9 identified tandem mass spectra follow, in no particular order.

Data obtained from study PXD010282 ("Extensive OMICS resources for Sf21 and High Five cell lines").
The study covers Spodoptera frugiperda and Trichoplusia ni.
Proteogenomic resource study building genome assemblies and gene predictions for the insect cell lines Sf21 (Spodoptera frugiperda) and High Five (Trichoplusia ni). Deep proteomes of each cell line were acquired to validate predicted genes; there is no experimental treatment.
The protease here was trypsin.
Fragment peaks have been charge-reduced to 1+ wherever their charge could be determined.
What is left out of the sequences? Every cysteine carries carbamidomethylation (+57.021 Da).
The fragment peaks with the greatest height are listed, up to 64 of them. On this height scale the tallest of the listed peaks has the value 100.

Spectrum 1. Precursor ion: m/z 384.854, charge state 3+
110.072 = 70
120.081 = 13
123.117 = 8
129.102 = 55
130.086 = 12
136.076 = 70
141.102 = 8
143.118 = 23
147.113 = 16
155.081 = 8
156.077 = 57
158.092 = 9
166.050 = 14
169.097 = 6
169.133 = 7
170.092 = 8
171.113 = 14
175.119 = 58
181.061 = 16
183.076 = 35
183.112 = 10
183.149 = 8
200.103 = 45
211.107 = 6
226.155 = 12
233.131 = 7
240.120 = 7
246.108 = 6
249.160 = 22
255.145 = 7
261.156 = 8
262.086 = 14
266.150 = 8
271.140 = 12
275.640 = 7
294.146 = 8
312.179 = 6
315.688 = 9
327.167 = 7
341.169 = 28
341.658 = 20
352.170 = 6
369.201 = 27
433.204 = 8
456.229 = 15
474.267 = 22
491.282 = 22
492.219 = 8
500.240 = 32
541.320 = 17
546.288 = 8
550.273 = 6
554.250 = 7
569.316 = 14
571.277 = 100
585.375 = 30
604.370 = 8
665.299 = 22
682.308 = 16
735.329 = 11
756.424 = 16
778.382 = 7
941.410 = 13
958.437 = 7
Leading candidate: LNM[Oxidation]IDAHSVH
Confidence: 0.85
Could also be: nothing close
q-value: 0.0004
Labelled peaks:
110.072 = 70 (imm H)
120.081 = 13 (?)
123.117 = 8 (?)
129.102 = 55 (?)
130.086 = 12 (?)
136.076 = 70 (?)
141.102 = 8 (?)
143.118 = 23 (?)
147.113 = 16 (?)
155.081 = 8 (?)
156.077 = 57 (y1)
158.092 = 9 (?)
166.050 = 14 (?)
169.097 = 6 (?)
169.133 = 7 (?)
170.092 = 8 (?)
171.113 = 14 (?)
175.119 = 58 (?)
181.061 = 16 (?)
183.076 = 35 (?)
183.112 = 10 (?)
183.149 = 8 (?)
200.103 = 45 (?)
211.107 = 6 (b2-NH3)
226.155 = 12 (?)
233.131 = 7 (?)
240.120 = 7 (y4++)
246.108 = 6 (?)
249.160 = 22 (?)
255.145 = 7 (y2)
261.156 = 8 (?)
262.086 = 14 (?)
266.150 = 8 (?)
271.140 = 12 (?)
275.640 = 7 (y5++)
294.146 = 8 (?)
312.179 = 6 (?)
315.688 = 9 (?)
327.167 = 7 (?)
341.169 = 28 (?)
341.658 = 20 (?)
352.170 = 6 (?)
369.201 = 27 (?)
433.204 = 8 (?)
456.229 = 15 (?)
474.267 = 22 (?)
491.282 = 22 (?)
492.219 = 8 (?)
500.240 = 32 (?)
541.320 = 17 (?)
546.288 = 8 (?)
550.273 = 6 (y5)
554.250 = 7 (?)
569.316 = 14 (?)
571.277 = 100 (?)
585.375 = 30 (?)
604.370 = 8 (?)
665.299 = 22 (y6)
682.308 = 16 (?)
735.329 = 11 (?)
756.424 = 16 (?)
778.382 = 7 (y7)
941.410 = 13 (?)
958.437 = 7 (?)

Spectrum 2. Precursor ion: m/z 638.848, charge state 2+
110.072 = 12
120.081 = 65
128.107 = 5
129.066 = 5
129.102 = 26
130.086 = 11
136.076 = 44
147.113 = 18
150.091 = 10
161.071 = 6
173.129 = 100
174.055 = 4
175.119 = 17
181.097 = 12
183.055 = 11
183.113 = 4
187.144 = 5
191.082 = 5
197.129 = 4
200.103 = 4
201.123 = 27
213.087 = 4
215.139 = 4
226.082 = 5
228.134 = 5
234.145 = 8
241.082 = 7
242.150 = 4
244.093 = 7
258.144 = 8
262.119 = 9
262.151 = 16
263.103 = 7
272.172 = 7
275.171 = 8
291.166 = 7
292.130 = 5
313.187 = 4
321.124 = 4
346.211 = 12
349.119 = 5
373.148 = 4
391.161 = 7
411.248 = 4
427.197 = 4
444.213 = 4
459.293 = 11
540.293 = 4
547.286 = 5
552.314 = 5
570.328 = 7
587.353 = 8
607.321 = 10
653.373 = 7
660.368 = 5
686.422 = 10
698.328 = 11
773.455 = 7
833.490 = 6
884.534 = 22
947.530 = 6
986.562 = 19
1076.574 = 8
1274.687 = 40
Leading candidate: TVENFVQLAQK
Confidence: 0.90
Could also be: nothing close
Labelled peaks:
110.072 = 12 (?)
120.081 = 65 (imm F)
128.107 = 5 (?)
129.066 = 5 (?)
129.102 = 26 (y1-H2O)
130.086 = 11 (y1-NH3)
136.076 = 44 (?)
147.113 = 18 (y1)
150.091 = 10 (?)
161.071 = 6 (?)
173.129 = 100 (a2)
174.055 = 4 (?)
175.119 = 17 (?)
181.097 = 12 (?)
183.055 = 11 (?)
183.113 = 4 (b2-H2O)
187.144 = 5 (?)
191.082 = 5 (?)
197.129 = 4 (?)
200.103 = 4 (internal AQ)
201.123 = 27 (b2)
213.087 = 4 (?)
215.139 = 4 (?)
226.082 = 5 (internal EN-H2O)
228.134 = 5 (internal VQ)
234.145 = 8 (?)
241.082 = 7 (?)
242.150 = 4 (internal QL)
244.093 = 7 (internal EN)
258.144 = 8 (y2-NH3)
262.119 = 9 (internal NF)
262.151 = 16 (?)
263.103 = 7 (?)
272.172 = 7 (?)
275.171 = 8 (y2)
291.166 = 7 (?)
292.130 = 5 (?)
313.187 = 4 (internal QLA)
321.124 = 4 (?)
346.211 = 12 (y3)
349.119 = 5 (?)
373.148 = 4 (internal ENF-H2O)
391.161 = 7 (internal ENF)
411.248 = 4 (?)
427.197 = 4 (?)
444.213 = 4 (b4)
459.293 = 11 (y4)
540.293 = 4 (?)
547.286 = 5 (?)
552.314 = 5 (?)
570.328 = 7 (y5-NH3)
587.353 = 8 (y5)
607.321 = 10 (?)
653.373 = 7 (?)
660.368 = 5 (?)
686.422 = 10 (y6)
698.328 = 11 (?)
773.455 = 7 (?)
833.490 = 6 (y7)
884.534 = 22 (?)
947.530 = 6 (y8)
986.562 = 19 (?)
1076.574 = 8 (y9)
1274.687 = 40 (?)

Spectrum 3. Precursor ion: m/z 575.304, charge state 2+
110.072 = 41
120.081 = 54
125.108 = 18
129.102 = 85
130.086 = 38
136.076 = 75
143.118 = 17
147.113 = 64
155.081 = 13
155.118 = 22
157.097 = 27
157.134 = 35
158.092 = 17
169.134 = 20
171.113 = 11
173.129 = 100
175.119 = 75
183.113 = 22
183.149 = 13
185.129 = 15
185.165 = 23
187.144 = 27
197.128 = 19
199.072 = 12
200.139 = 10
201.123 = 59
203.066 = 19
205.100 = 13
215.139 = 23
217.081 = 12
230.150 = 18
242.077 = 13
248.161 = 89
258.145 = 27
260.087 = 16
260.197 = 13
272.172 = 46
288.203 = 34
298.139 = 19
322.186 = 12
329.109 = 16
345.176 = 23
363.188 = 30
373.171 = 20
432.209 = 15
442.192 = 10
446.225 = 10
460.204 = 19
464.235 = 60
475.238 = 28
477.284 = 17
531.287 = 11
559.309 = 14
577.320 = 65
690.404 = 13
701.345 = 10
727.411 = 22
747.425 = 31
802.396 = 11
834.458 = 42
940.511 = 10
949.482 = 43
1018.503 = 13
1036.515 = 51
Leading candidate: LSDSGILTDTK
Confidence: 0.99
Could also be: nothing close
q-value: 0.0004
Labelled peaks:
110.072 = 41 (?)
120.081 = 54 (?)
125.108 = 18 (?)
129.102 = 85 (y1-H2O)
130.086 = 38 (y1-NH3)
136.076 = 75 (?)
143.118 = 17 (internal GI-CO)
147.113 = 64 (y1)
155.081 = 13 (?)
155.118 = 22 (?)
157.097 = 27 (?)
157.134 = 35 (?)
158.092 = 17 (?)
169.134 = 20 (?)
171.113 = 11 (internal GI)
173.129 = 100 (a2)
175.119 = 75 (?)
183.113 = 22 (b2-H2O)
183.149 = 13 (?)
185.129 = 15 (?)
185.165 = 23 (?)
187.144 = 27 (internal LT-CO)
197.128 = 19 (internal LT-H2O)
199.072 = 12 (internal TD-H2O)
200.139 = 10 (?)
201.123 = 59 (b2)
203.066 = 19 (internal SD)
205.100 = 13 (?)
215.139 = 23 (internal LT)
217.081 = 12 (internal TD)
230.150 = 18 (y2-H2O)
242.077 = 13 (internal DSG-H2O)
248.161 = 89 (y2)
258.145 = 27 (internal SGI)
260.087 = 16 (internal DSG)
260.197 = 13 (?)
272.172 = 46 (?)
288.203 = 34 (?)
298.139 = 19 (b3-H2O)
322.186 = 12 (?)
329.109 = 16 (?)
345.176 = 23 (y3-H2O)
363.188 = 30 (y3)
373.171 = 20 (internal DSGI)
432.209 = 15 (a5)
442.192 = 10 (b5-H2O)
446.225 = 10 (y4-H2O)
460.204 = 19 (b5)
464.235 = 60 (y4)
475.238 = 28 (?)
477.284 = 17 (?)
531.287 = 11 (?)
559.309 = 14 (y5-H2O)
577.320 = 65 (y5)
690.404 = 13 (y6)
701.345 = 10 (?)
727.411 = 22 (?)
747.425 = 31 (y7)
802.396 = 11 (?)
834.458 = 42 (y8)
940.511 = 10 (?)
949.482 = 43 (y9)
1018.503 = 13 (y10-H2O)
1036.515 = 51 (y10)

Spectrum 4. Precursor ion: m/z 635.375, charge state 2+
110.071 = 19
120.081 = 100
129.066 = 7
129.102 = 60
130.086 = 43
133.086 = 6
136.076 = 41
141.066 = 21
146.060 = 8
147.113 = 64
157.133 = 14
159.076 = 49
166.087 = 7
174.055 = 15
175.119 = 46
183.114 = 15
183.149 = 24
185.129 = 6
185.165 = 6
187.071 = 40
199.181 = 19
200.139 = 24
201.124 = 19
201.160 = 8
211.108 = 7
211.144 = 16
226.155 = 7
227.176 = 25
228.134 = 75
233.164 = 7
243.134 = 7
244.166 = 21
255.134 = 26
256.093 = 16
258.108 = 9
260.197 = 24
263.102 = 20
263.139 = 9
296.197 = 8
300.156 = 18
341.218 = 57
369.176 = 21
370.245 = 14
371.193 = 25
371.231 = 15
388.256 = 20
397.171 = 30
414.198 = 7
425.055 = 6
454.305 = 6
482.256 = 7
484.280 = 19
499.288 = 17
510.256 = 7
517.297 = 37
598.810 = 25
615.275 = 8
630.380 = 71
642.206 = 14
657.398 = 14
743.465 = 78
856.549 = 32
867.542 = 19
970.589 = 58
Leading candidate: N[Deamidated]AINLLLEQIK
Confidence: 0.98
Could also be: nothing close
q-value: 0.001
Labelled peaks:
110.071 = 19 (?)
120.081 = 100 (?)
129.066 = 7 (?)
129.102 = 60 (y1-H2O)
130.086 = 43 (y1-NH3)
133.086 = 6 (?)
136.076 = 41 (?)
141.066 = 21 (?)
146.060 = 8 (?)
147.113 = 64 (y1)
157.133 = 14 (?)
159.076 = 49 (a2)
166.087 = 7 (?)
174.055 = 15 (?)
175.119 = 46 (?)
183.114 = 15 (?)
183.149 = 24 (?)
185.129 = 6 (?)
185.165 = 6 (?)
187.071 = 40 (b2)
199.181 = 19 (?)
200.139 = 24 (?)
201.124 = 19 (?)
201.160 = 8 (?)
211.108 = 7 (?)
211.144 = 16 (?)
226.155 = 7 (?)
227.176 = 25 (?)
228.134 = 75 (?)
233.164 = 7 (?)
243.134 = 7 (?)
244.166 = 21 (?)
255.134 = 26 (?)
256.093 = 16 (?)
258.108 = 9 (?)
260.197 = 24 (y2)
263.102 = 20 (?)
263.139 = 9 (?)
296.197 = 8 (?)
300.156 = 18 (b3)
341.218 = 57 (internal INL)
369.176 = 21 (?)
370.245 = 14 (y3-H2O)
371.193 = 25 (internal LEQ)
371.231 = 15 (y3-NH3)
388.256 = 20 (y3)
397.171 = 30 (b4-NH3)
414.198 = 7 (b4)
425.055 = 6 (?)
454.305 = 6 (internal INLL)
482.256 = 7 (?)
484.280 = 19 (?)
499.288 = 17 (y4-H2O)
510.256 = 7 (b5-NH3)
517.297 = 37 (y4)
598.810 = 25 (?)
615.275 = 8 (?)
630.380 = 71 (y5)
642.206 = 14 (?)
657.398 = 14 (?)
743.465 = 78 (y6)
856.549 = 32 (y7)
867.542 = 19 (?)
970.589 = 58 (y8)

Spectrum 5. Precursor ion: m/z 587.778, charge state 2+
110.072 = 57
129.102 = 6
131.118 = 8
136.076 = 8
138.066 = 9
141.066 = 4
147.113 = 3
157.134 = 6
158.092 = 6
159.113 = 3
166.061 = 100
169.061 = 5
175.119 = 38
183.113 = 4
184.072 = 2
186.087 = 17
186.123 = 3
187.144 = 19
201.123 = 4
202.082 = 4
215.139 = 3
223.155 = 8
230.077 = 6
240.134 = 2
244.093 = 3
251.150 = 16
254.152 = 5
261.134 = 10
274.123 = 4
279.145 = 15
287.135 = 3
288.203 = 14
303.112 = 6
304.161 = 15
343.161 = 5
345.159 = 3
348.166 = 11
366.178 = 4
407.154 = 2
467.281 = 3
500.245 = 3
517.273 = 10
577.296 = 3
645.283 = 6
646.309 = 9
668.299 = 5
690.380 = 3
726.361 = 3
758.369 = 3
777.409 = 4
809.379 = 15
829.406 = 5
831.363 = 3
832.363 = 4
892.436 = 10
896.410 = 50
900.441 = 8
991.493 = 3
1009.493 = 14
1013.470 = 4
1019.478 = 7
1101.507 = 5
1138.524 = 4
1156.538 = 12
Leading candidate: [Formyl]-HLSYENVER
Confidence: 0.90
Could also be: nothing close
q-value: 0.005
Labelled peaks:
110.072 = 57 (imm H)
129.102 = 6 (?)
131.118 = 8 (?)
136.076 = 8 (imm Y)
138.066 = 9 (a1)
141.066 = 4 (?)
147.113 = 3 (?)
157.134 = 6 (?)
158.092 = 6 (y1-NH3)
159.113 = 3 (?)
166.061 = 100 (b1)
169.061 = 5 (?)
175.119 = 38 (y1)
183.113 = 4 (internal LS-H2O)
184.072 = 2 (?)
186.087 = 17 (?)
186.123 = 3 (?)
187.144 = 19 (?)
201.123 = 4 (internal LS)
202.082 = 4 (?)
215.139 = 3 (?)
223.155 = 8 (?)
230.077 = 6 (?)
240.134 = 2 (?)
244.093 = 3 (internal EN)
251.150 = 16 (a2)
254.152 = 5 (?)
261.134 = 10 (b2-H2O)
274.123 = 4 (?)
279.145 = 15 (b2)
287.135 = 3 (y2-NH3)
288.203 = 14 (?)
303.112 = 6 (?)
304.161 = 15 (y2)
343.161 = 5 (internal ENV)
345.159 = 3 (?)
348.166 = 11 (b3-H2O)
366.178 = 4 (b3)
407.154 = 2 (internal YEN)
467.281 = 3 (?)
500.245 = 3 (y4-NH3)
517.273 = 10 (y4)
577.296 = 3 (?)
645.283 = 6 (?)
646.309 = 9 (y5)
668.299 = 5 (?)
690.380 = 3 (?)
726.361 = 3 (?)
758.369 = 3 (?)
777.409 = 4 (?)
809.379 = 15 (y6)
829.406 = 5 (?)
831.363 = 3 (?)
832.363 = 4 (?)
892.436 = 10 (?)
896.410 = 50 (y7)
900.441 = 8 (?)
991.493 = 3 (y8-H2O)
1009.493 = 14 (y8)
1013.470 = 4 (?)
1019.478 = 7 (?)
1101.507 = 5 (?)
1138.524 = 4 (?)
1156.538 = 12 (?)

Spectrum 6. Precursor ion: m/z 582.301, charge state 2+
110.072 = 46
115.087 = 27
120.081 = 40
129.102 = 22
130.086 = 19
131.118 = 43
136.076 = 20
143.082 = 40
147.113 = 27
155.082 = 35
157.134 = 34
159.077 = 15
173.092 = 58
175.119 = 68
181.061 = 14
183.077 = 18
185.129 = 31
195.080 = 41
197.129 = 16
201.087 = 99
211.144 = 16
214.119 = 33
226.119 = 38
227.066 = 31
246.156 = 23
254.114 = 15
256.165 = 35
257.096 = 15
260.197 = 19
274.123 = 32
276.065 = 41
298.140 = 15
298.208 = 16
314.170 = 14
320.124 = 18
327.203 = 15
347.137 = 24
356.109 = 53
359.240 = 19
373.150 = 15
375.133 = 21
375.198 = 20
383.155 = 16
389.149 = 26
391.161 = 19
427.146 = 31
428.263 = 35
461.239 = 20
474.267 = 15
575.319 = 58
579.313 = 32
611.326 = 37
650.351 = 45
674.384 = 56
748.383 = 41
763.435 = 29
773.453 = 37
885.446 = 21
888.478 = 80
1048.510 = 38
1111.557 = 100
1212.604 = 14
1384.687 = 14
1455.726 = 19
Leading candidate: EAAELATW[Dioxidation]IK
Confidence: 0.90
Could also be: nothing close
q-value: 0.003
Labelled peaks:
110.072 = 46 (?)
115.087 = 27 (?)
120.081 = 40 (?)
129.102 = 22 (y1-H2O)
130.086 = 19 (y1-NH3)
131.118 = 43 (?)
136.076 = 20 (?)
143.082 = 40 (?)
147.113 = 27 (y1)
155.082 = 35 (?)
157.134 = 34 (?)
159.077 = 15 (?)
173.092 = 58 (a2)
175.119 = 68 (?)
181.061 = 14 (?)
183.077 = 18 (b2-H2O)
185.129 = 31 (?)
195.080 = 41 (?)
197.129 = 16 (?)
201.087 = 99 (b2)
211.144 = 16 (?)
214.119 = 33 (?)
226.119 = 38 (?)
227.066 = 31 (?)
246.156 = 23 (?)
254.114 = 15 (b3-H2O)
256.165 = 35 (?)
257.096 = 15 (?)
260.197 = 19 (y2)
274.123 = 32 (?)
276.065 = 41 (?)
298.140 = 15 (?)
298.208 = 16 (?)
314.170 = 14 (?)
320.124 = 18 (?)
327.203 = 15 (?)
347.137 = 24 (?)
356.109 = 53 (?)
359.240 = 19 (?)
373.150 = 15 (?)
375.133 = 21 (?)
375.198 = 20 (?)
383.155 = 16 (b4-H2O)
389.149 = 26 (?)
391.161 = 19 (?)
427.146 = 31 (?)
428.263 = 35 (?)
461.239 = 20 (y3-NH3)
474.267 = 15 (?)
575.319 = 58 (?)
579.313 = 32 (y4)
611.326 = 37 (?)
650.351 = 45 (y5)
674.384 = 56 (?)
748.383 = 41 (?)
763.435 = 29 (y6)
773.453 = 37 (?)
885.446 = 21 (?)
888.478 = 80 (?)
1048.510 = 38 (?)
1111.557 = 100 (?)
1212.604 = 14 (?)
1384.687 = 14 (?)
1455.726 = 19 (?)

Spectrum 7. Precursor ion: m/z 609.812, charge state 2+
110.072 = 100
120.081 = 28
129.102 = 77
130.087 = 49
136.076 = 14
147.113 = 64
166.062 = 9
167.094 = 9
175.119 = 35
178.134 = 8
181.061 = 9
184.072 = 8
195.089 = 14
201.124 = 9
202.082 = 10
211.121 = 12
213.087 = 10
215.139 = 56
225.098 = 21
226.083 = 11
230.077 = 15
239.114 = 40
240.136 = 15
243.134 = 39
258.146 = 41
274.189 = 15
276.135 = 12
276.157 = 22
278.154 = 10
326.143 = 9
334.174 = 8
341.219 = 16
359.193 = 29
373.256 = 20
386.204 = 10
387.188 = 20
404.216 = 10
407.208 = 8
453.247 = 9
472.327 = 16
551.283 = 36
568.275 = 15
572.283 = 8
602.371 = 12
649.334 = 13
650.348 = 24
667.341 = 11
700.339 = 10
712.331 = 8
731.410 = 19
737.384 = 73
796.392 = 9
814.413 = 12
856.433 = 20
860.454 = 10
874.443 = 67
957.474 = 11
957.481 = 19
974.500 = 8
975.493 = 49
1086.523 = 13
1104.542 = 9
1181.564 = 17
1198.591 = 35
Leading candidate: LETHSVFQEK via the M+1 peak
Confidence: 0.99
Could also be: nothing close
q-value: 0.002
Labelled peaks:
110.072 = 100 (imm H)
120.081 = 28 (imm F)
129.102 = 77 (y1-H2O)
130.087 = 49 (y1-NH3)
136.076 = 14 (?)
147.113 = 64 (y1)
166.062 = 9 (?)
167.094 = 9 (?)
175.119 = 35 (?)
178.134 = 8 (?)
181.061 = 9 (?)
184.072 = 8 (?)
195.089 = 14 (?)
201.124 = 9 (?)
202.082 = 10 (?)
211.121 = 12 (internal TH-CO)
213.087 = 10 (?)
215.139 = 56 (a2)
225.098 = 21 (internal HS)
226.083 = 11 (?)
230.077 = 15 (?)
239.114 = 40 (internal TH)
240.136 = 15 (?)
243.134 = 39 (b2)
258.146 = 41 (y2-H2O)
274.189 = 15 (?)
276.135 = 12 (internal FQ)
276.157 = 22 (y2)
278.154 = 10 (?)
326.143 = 9 (?)
334.174 = 8 (b6++)
341.219 = 16 (?)
359.193 = 29 (?)
373.256 = 20 (?)
386.204 = 10 (y3-H2O)
387.188 = 20 (y3-NH3)
404.216 = 10 (y3)
407.208 = 8 (?)
453.247 = 9 (?)
472.327 = 16 (?)
551.283 = 36 (y4)
568.275 = 15 (b5)
572.283 = 8 (?)
602.371 = 12 (?)
649.334 = 13 (b6-H2O)
650.348 = 24 (y5)
667.341 = 11 (b6)
700.339 = 10 (?)
712.331 = 8 (?)
731.410 = 19 (?)
737.384 = 73 (y6)
796.392 = 9 (b7-H2O)
814.413 = 12 (b7)
856.433 = 20 (y7-H2O)
860.454 = 10 (?)
874.443 = 67 (y7)
957.474 = 11 (?)
957.481 = 19 (y8-H2O)
974.500 = 8 (?)
975.493 = 49 (y8)
1086.523 = 13 (y9-H2O)
1104.542 = 9 (y9)
1181.564 = 17 (?)
1198.591 = 35 (?)

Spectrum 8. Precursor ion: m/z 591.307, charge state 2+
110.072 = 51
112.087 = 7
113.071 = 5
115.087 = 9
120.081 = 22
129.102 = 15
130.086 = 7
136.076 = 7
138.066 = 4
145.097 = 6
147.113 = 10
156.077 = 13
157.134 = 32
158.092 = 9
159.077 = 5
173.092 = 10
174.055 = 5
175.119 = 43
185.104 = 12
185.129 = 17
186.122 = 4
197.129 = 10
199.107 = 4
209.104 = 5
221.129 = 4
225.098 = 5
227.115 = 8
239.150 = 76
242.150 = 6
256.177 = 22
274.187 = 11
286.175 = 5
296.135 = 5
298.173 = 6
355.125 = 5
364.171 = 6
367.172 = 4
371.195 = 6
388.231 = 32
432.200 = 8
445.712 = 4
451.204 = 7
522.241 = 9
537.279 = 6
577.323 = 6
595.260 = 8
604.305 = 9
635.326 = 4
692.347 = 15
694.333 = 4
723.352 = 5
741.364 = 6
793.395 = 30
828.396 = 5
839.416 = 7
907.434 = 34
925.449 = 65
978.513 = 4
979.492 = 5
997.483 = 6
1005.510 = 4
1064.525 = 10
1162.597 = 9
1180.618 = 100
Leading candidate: ALGTFGLASHAH
Confidence: 0.99
Could also be: nothing close
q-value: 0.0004
Labelled peaks:
110.072 = 51 (imm H)
112.087 = 7 (?)
113.071 = 5 (?)
115.087 = 9 (?)
120.081 = 22 (imm F)
129.102 = 15 (?)
130.086 = 7 (?)
136.076 = 7 (?)
138.066 = 4 (y1-H2O)
145.097 = 6 (?)
147.113 = 10 (?)
156.077 = 13 (y1)
157.134 = 32 (a2)
158.092 = 9 (?)
159.077 = 5 (?)
173.092 = 10 (?)
174.055 = 5 (?)
175.119 = 43 (?)
185.104 = 12 (?)
185.129 = 17 (b2)
186.122 = 4 (?)
197.129 = 10 (?)
199.107 = 4 (?)
209.104 = 5 (y2-H2O)
221.129 = 4 (?)
225.098 = 5 (?)
227.115 = 8 (y2)
239.150 = 76 (?)
242.150 = 6 (b3)
256.177 = 22 (?)
274.187 = 11 (?)
286.175 = 5 (?)
296.135 = 5 (internal ASH)
298.173 = 6 (?)
355.125 = 5 (?)
364.171 = 6 (y3)
367.172 = 4 (internal ASHA)
371.195 = 6 (?)
388.231 = 32 (?)
432.200 = 8 (?)
445.712 = 4 (?)
451.204 = 7 (y4)
522.241 = 9 (y5)
537.279 = 6 (?)
577.323 = 6 (?)
595.260 = 8 (?)
604.305 = 9 (?)
635.326 = 4 (y6)
692.347 = 15 (y7)
694.333 = 4 (?)
723.352 = 5 (?)
741.364 = 6 (?)
793.395 = 30 (?)
828.396 = 5 (?)
839.416 = 7 (y8)
907.434 = 34 (?)
925.449 = 65 (?)
978.513 = 4 (?)
979.492 = 5 (?)
997.483 = 6 (y10)
1005.510 = 4 (?)
1064.525 = 10 (?)
1162.597 = 9 (?)
1180.618 = 100 (?)

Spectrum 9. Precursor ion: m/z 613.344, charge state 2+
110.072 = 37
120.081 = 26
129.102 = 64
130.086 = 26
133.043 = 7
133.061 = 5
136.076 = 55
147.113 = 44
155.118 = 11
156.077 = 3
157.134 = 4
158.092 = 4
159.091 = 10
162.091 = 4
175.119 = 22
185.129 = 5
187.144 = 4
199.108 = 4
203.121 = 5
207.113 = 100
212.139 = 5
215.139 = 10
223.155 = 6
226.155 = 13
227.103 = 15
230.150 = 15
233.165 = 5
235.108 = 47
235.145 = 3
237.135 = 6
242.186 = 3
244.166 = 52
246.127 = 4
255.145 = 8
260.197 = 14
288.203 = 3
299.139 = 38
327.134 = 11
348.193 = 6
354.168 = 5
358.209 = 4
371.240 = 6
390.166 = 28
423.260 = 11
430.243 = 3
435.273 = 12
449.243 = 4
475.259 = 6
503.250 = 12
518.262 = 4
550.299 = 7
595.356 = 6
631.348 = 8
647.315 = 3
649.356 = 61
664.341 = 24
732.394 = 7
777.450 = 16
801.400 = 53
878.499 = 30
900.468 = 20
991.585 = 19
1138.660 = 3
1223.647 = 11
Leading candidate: SFITKPEYLK
Confidence: 0.99
Could also be: nothing close
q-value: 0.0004
Labelled peaks:
110.072 = 37 (?)
120.081 = 26 (imm F)
129.102 = 64 (y1-H2O)
130.086 = 26 (y1-NH3)
133.043 = 7 (?)
133.061 = 5 (?)
136.076 = 55 (imm Y)
147.113 = 44 (y1)
155.118 = 11 (?)
156.077 = 3 (?)
157.134 = 4 (?)
158.092 = 4 (?)
159.091 = 10 (?)
162.091 = 4 (?)
175.119 = 22 (?)
185.129 = 5 (?)
187.144 = 4 (internal IT-CO)
199.108 = 4 (internal PE-CO)
203.121 = 5 (?)
207.113 = 100 (a2)
212.139 = 5 (internal TK-H2O)
215.139 = 10 (internal IT)
223.155 = 6 (?)
226.155 = 13 (internal KP)
227.103 = 15 (internal PE)
230.150 = 15 (internal TK)
233.165 = 5 (?)
235.108 = 47 (b2)
235.145 = 3 (?)
237.135 = 6 (?)
242.186 = 3 (y2-H2O)
244.166 = 52 (?)
246.127 = 4 (?)
255.145 = 8 (?)
260.197 = 14 (y2)
288.203 = 3 (?)
299.139 = 38 (?)
327.134 = 11 (?)
348.193 = 6 (b3)
354.168 = 5 (?)
358.209 = 4 (?)
371.240 = 6 (?)
390.166 = 28 (internal PEY)
423.260 = 11 (y3)
430.243 = 3 (?)
435.273 = 12 (?)
449.243 = 4 (b4)
475.259 = 6 (?)
503.250 = 12 (internal PEYL)
518.262 = 4 (internal KPEY)
550.299 = 7 (?)
595.356 = 6 (?)
631.348 = 8 (y5-H2O)
647.315 = 3 (?)
649.356 = 61 (y5)
664.341 = 24 (?)
732.394 = 7 (?)
777.450 = 16 (y6)
801.400 = 53 (?)
878.499 = 30 (y7)
900.468 = 20 (?)
991.585 = 19 (y8)
1138.660 = 3 (y9)
1223.647 = 11 (?)